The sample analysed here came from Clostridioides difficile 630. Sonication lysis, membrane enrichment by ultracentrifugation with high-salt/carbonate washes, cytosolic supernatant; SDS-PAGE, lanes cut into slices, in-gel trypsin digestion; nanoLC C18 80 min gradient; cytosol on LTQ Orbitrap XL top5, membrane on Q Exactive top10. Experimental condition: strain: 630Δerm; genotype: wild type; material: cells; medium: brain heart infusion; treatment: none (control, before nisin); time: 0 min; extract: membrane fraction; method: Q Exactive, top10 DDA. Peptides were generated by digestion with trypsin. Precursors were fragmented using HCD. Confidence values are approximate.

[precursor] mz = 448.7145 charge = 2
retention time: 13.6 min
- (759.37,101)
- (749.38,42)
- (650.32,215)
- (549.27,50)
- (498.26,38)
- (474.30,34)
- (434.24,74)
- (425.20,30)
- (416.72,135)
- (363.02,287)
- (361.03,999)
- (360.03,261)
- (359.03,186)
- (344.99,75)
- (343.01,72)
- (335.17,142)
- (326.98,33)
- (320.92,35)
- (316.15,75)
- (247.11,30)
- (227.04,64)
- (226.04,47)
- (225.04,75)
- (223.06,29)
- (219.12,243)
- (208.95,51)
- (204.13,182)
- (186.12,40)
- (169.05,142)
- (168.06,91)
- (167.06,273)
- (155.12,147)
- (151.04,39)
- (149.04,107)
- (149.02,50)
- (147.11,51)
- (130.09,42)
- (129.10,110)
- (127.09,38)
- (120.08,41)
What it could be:
- M[+15.9949]VTDVMGK | very strong, 99%
Mods: oxidation on M1
Chemical formula: C36H65N9O13S2
Monoisotopic mass: 895.4143 Da
Precursor error: +0.1 ppm
Matched intensity: 31%
Bond coverage: 7 of 7
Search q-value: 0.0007
Source protein: ATP synthase subunit a (atpA2, Q180X2)
Protein positions: 61-68
Identified fragments:
- (759.37,101) = ?
- (749.38,42) = y7
- (650.32,215) = y6
- (549.27,50) = y5
- (498.26,38) = b5-CH4SO
- (474.30,34) = ?
- (434.24,74) = y4
- (425.20,30) = ?
- (416.72,135) = p-CH4SO++
- (363.02,287) = ?
- (361.03,999) = ?
- (360.03,261) = ?
- (359.03,186) = ?
- (344.99,75) = ?
- (343.01,72) = ?
- (335.17,142) = y3
- (326.98,33) = ?
- (320.92,35) = ?
- (316.15,75) = int(VTD)
- (247.11,30) = b2
- (227.04,64) = ?
- (226.04,47) = ?
- (225.04,75) = ?
- (223.06,29) = ?
- (219.12,243) = a2
- (208.95,51) = ?
- (204.13,182) = y2
- (186.12,40) = y2-H2O
- (169.05,142) = ?
- (168.06,91) = ?
- (167.06,273) = ?
- (155.12,147) = ?
- (151.04,39) = ?
- (149.04,107) = ?
- (149.02,50) = ?
- (147.11,51) = y1
- (130.09,42) = y1-NH3
- (129.10,110) = y1-H2O
- (127.09,38) = ?
- (120.08,41) = ?